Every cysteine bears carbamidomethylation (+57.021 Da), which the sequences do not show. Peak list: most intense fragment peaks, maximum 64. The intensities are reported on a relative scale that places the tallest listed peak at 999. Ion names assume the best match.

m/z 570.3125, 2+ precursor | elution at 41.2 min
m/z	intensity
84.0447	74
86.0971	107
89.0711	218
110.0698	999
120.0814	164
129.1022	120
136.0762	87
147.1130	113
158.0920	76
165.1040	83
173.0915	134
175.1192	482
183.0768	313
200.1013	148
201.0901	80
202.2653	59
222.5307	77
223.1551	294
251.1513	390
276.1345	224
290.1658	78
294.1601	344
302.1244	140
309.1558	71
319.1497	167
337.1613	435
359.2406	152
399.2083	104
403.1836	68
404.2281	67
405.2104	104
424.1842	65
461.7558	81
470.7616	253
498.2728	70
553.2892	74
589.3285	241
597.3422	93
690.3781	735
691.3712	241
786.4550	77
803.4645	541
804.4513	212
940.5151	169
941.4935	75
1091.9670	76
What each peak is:
110.0698,immonium H
690.3781,y6
803.4645,y7
175.1192,y1
337.1613,b3
251.1513,internal-HL
183.0768,b2-NH3
223.1551,internal-HL-CO
470.7616,y8 2+
589.3285,y5
940.5151,y8
319.1497,b3-H2O
359.2406,y3
200.1013,b2
86.0971,immonium L/I
461.7558,y8-H2O 2+
158.0920,y1-NH3
84.0447,immonium E-H2O
403.1836,internal-TTEA
Peptide call: AQHLTTEALR
P(correct): 99%
Modifications: none
Formula: C48H82N16O16
Theoretical neutral mass: 1138.6095 Da
Explained intensity: 64%
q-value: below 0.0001
Source protein: Galactokinase (galK, Q97NZ6)
Organism: Streptococcus pneumoniae
Precursor neutral mass: 1138.610 Da
Residues whose order the peaks leave open: A1-Q2, T6-E7, A8-L9

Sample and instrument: Organisms in this study: Streptococcus pneumoniae TIGR4 and Streptococcus pneumoniae D39. Experimental condition: strain: TIGR4; genotype: wild type; material: cell lysate; extract: size-exclusion fractions 4-5, >10 kDa, SDS-PAGE band. Cleavage enzyme: trypsin. For these measurements the instrument was Q Exactive HF.